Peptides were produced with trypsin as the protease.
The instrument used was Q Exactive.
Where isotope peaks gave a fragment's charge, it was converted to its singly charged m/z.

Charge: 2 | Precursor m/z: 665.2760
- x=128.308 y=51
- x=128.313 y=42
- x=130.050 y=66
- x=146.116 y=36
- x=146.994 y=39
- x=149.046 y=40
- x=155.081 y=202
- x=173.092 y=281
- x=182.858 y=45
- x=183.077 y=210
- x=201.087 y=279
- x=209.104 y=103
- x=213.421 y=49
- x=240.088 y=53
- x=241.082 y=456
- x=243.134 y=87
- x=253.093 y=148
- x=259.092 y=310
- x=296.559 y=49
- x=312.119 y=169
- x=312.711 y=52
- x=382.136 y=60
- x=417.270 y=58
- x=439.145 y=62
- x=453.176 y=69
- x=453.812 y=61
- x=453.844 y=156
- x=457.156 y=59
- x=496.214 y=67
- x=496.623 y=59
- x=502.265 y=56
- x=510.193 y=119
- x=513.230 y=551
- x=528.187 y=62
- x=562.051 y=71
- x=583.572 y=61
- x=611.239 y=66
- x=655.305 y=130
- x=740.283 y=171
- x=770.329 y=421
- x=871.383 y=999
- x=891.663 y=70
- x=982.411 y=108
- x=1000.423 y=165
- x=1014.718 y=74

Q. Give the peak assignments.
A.
a2+: 173.092
b2-H2O+: 183.077
b2+: 201.087
internal-AH: 209.104
internal-EE-H2O: 241.082
y2-H2O+: 243.134
internal-HD: 253.093
internal-EE: 259.092
b3-H2O+: 312.119
internal-HDE: 382.136
internal-AHDE: 453.176
y4+: 513.230
y6+: 655.305
y7+: 770.329
y8+: 871.383
y9-H2O+: 982.411
y9+: 1000.423

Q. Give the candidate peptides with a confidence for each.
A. EAEETDAAHDEL (99%)

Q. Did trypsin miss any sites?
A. None were missed.

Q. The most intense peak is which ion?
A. The peak at m/z 871.383 is assigned to y8+, which represents the last 8 residues (TDAAHDEL), charge 1+.

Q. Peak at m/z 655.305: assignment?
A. The peak at m/z 655.305 is assigned to y6+, which represents the last 6 residues (AAHDEL), charge 1+.